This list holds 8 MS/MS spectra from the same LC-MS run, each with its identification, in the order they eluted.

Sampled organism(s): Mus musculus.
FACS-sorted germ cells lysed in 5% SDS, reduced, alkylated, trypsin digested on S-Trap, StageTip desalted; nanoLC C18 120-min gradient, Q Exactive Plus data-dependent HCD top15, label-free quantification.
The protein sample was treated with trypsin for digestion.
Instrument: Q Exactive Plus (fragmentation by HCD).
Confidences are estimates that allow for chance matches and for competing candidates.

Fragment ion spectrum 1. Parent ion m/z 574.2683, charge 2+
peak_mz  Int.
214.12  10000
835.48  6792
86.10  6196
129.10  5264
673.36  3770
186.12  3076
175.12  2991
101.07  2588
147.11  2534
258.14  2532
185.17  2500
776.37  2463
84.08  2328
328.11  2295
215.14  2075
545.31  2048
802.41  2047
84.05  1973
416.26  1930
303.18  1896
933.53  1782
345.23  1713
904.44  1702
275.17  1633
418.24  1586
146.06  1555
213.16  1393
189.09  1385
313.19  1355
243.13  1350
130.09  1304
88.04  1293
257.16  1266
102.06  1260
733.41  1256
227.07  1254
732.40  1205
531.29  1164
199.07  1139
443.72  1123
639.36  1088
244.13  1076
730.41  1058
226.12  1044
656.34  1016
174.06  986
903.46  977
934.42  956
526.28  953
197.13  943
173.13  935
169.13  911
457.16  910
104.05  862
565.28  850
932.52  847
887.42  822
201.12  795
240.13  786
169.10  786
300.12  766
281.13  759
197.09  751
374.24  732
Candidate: [Acetyl]-SDTEQELQR
Match confidence: 0.99
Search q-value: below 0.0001
Peak identities: 84.05 (immonium E-18), 86.10 (immonium L/I), 88.04 (immonium D), 101.07 (immonium Q), 102.06 (a1), 175.12 (y1), 227.07 (b2-18), 303.18 (y2), 328.11 (b3-18), 416.26 (y3), 443.72 (y7-17^2), 457.16 (b4-18), 545.31 (y4), 656.34 (y5-17), 673.36 (y5), 802.41 (y6), 903.46 (y7)
Likely co-fragmented peptide: VNVPVIGGHAGK/2 at m/z 574.34, with 147.11 (y1), 214.12 (b2), 275.17 (y3), 313.19 (b3), 526.28 (y6), 835.48 (y9)

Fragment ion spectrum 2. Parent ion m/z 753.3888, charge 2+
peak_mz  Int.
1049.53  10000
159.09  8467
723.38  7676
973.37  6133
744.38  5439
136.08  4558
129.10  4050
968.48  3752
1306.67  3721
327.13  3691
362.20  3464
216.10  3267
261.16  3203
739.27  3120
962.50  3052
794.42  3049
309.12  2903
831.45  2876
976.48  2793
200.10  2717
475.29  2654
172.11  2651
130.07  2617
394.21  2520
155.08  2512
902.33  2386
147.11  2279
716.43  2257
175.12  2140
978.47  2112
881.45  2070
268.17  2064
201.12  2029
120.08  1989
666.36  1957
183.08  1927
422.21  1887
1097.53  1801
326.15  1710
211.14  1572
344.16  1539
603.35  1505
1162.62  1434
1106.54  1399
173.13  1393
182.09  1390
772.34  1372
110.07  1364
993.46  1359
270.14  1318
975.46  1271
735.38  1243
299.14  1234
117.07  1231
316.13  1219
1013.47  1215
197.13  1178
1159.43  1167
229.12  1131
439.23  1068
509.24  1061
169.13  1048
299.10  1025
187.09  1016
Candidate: QAGSISMDLQLTNK
Match confidence: 0.99
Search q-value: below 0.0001
Peak identities: 129.10 (y1-18), 147.11 (y1), 172.11 (a2), 182.09 (b2-18), 183.08 (b2-17), 200.10 (b2), 216.10 (internal AGS), 261.16 (y2), 326.15 (b4-18), 327.13 (b4-17), 344.16 (b4), 362.20 (y3), 439.23 (b5-18), 475.29 (y4), 603.35 (y5), 716.43 (y6), 744.38 (precursor-18^2), 772.34 (b8-18), 831.45 (y7), 962.50 (y8), 1013.47 (b10-18), 1049.53 (y9), 1162.62 (y10), 1306.67 (y12)

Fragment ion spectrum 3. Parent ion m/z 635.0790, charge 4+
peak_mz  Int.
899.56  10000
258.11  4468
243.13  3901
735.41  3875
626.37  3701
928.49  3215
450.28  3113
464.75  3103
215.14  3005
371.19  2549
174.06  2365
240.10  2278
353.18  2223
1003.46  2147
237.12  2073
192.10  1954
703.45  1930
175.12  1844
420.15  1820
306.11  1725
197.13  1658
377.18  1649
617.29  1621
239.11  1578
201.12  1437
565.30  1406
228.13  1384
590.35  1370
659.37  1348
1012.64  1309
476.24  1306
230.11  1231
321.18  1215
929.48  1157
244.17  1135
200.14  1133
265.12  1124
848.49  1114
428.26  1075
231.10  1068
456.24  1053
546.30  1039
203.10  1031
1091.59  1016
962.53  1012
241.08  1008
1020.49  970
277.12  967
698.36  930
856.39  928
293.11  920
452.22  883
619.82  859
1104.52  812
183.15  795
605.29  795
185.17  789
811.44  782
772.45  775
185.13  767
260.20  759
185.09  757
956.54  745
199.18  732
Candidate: TTIPHVLLTWRPAGMEEEVSDR
Match confidence: 0.90
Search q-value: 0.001
Peak identities: 175.12 (y1), 185.09 (b2-18), 203.10 (b2), 230.11 (y4-17^2), 377.18 (y3), 476.24 (y4), 605.29 (y5), 735.41 (b13-17^2), 772.45 (b14^2)

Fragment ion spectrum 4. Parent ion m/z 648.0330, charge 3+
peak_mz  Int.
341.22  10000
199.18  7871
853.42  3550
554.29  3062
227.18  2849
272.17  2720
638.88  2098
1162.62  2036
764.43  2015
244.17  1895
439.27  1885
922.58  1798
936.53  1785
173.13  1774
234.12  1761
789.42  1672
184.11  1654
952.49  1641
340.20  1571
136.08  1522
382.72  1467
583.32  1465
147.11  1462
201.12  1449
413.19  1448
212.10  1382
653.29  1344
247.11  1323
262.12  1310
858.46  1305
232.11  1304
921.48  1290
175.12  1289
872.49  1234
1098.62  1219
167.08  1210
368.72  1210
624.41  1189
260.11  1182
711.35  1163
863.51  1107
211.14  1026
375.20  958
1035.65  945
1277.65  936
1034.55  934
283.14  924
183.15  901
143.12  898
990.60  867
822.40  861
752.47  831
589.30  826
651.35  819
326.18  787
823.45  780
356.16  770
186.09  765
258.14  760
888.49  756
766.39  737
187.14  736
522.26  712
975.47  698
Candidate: ILPNKVDPLVSLMM[Oxidation]VEK
Match confidence: 0.95
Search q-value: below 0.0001
Peak identities: 147.11 (y1), 199.18 (a2), 227.18 (b2), 258.14 (y2-18), 340.20 (internal PNK), 439.27 (b8^2), 522.26 (y4), 554.29 (internal PNKVD), 589.30 (y5-64), 651.35 (internal PNKVDP), 766.39 (y6), 789.42 (y7-64), 853.42 (y7), 858.46 (y15^2), 888.49 (y8-64), 952.49 (y8), 990.60 (b9), 1098.62 (y10-64), 1162.62 (y10), 1277.65 (y11)

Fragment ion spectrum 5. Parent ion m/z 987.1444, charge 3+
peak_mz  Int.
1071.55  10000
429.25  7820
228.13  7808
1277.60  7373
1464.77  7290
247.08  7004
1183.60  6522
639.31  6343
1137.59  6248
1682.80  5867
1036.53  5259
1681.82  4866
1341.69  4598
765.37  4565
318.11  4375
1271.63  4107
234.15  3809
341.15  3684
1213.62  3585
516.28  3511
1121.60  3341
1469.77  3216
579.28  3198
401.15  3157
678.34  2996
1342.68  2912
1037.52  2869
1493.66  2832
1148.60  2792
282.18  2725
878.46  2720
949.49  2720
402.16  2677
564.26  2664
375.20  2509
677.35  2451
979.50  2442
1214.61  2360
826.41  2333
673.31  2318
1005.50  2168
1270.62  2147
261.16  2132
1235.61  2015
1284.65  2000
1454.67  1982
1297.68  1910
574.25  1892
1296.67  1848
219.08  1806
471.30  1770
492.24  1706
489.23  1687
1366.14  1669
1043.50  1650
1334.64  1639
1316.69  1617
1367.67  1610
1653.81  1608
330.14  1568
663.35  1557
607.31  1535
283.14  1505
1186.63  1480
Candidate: MDATANDVPSPYEVKGFPTIYFSPANK
Match confidence: 0.99
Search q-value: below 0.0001
Peak identities: 219.08 (a2), 247.08 (b2), 261.16 (y2), 283.14 (internal PAN), 318.11 (b3), 401.15 (b4-18), 402.16 (internal TAND), 429.25 (y4), 489.23 (internal PYEV), 516.28 (y5), 574.25 (internal PSPYE), 663.35 (y6), 826.41 (y7), 979.50 (y17^2), 1071.55 (y19^2), 1137.59 (y10), 1235.61 (y22^2), 1284.65 (y11), 1341.69 (y12), 1469.77 (y13)

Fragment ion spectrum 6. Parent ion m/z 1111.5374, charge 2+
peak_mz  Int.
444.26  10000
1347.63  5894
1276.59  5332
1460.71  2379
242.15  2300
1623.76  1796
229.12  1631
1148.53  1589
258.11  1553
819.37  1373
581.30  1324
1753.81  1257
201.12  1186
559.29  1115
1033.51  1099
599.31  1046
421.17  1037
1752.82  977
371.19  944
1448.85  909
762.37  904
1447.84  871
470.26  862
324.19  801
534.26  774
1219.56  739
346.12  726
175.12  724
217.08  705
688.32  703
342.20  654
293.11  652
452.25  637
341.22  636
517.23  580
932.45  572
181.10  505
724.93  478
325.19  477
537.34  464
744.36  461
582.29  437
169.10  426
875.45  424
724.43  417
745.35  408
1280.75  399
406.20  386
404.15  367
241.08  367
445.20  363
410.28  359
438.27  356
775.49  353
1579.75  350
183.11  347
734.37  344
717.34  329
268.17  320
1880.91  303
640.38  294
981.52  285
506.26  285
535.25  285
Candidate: EVLQEYIAGADTIMEDPATR
Match confidence: 0.99
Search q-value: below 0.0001
Peak identities: 169.10 (internal PA), 175.12 (y1), 201.12 (a2), 217.08 (internal DT), 229.12 (b2), 242.15 (internal LQ), 258.11 (internal QE), 293.11 (internal EY), 324.19 (b3-18), 341.22 (internal VLQ), 342.20 (b3), 371.19 (internal LQE), 406.20 (internal EYI), 421.17 (internal QEY), 444.26 (y4), 452.25 (b4-18), 470.26 (b4), 534.26 (internal LQEY), 559.29 (y5), 581.30 (b5-18), 599.31 (b5), 688.32 (y6), 734.37 (a6), 744.36 (b6-18), 745.35 (b6-17), 762.37 (b6), 819.37 (y7), 875.45 (b7), 932.45 (y8), 1033.51 (y9), 1148.53 (y10), 1219.56 (y11), 1276.59 (y12), 1347.63 (y13), 1460.71 (y14), 1623.76 (y15), 1752.82 (y16), 1753.81 (y16 isotope)

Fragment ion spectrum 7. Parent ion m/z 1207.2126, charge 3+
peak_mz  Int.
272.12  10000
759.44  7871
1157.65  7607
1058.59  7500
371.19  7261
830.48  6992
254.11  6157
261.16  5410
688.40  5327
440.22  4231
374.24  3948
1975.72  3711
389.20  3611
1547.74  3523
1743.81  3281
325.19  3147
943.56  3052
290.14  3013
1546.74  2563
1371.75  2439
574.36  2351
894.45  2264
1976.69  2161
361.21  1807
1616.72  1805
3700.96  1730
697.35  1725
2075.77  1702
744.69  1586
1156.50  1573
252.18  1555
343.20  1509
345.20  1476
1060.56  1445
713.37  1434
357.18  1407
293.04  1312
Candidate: STTVPNIDGSLNTEDDDDDEDDVVDLAANSLLNK
Match confidence: 0.90
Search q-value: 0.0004
Peak identities: 261.16 (y2), 272.12 (b3-18), 290.14 (b3), 325.19 (internal PNI), 361.21 (a4), 371.19 (b4-18), 374.24 (y3), 389.20 (b4), 440.22 (internal PNID), 574.36 (y5), 688.40 (y6), 759.44 (y7), 830.48 (y8), 943.56 (y9), 1058.59 (y10), 1157.65 (y11), 1371.75 (y13)

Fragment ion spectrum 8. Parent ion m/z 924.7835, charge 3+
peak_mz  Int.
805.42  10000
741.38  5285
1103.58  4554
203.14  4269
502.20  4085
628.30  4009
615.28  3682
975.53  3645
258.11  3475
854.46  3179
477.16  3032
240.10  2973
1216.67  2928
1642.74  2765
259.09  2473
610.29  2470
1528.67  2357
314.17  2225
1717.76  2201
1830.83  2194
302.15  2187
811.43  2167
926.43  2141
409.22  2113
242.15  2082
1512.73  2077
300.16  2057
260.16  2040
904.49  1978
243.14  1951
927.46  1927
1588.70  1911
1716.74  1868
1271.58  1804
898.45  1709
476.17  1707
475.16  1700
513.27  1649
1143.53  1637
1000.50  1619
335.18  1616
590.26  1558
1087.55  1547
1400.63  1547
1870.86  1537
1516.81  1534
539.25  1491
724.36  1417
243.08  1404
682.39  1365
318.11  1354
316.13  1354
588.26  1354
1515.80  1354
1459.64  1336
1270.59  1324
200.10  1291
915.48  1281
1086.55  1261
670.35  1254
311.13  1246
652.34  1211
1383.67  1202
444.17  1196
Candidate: AIEQADLLQEEDESPRSVLEEMGLA
Match confidence: 0.90
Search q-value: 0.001
Peak identities: 203.14 (y2), 242.15 (y3-18), 260.16 (y3), 300.16 (internal ADL), 302.15 (internal MGL), 314.17 (b3), 318.11 (internal EMG), 444.17 (internal EQAD), 513.27 (b5), 610.29 (b6-18), 628.30 (b6), 682.39 (internal PRSVLE), 724.36 (b7-17), 741.38 (b7), 854.46 (b8), 1087.55 (y10-17)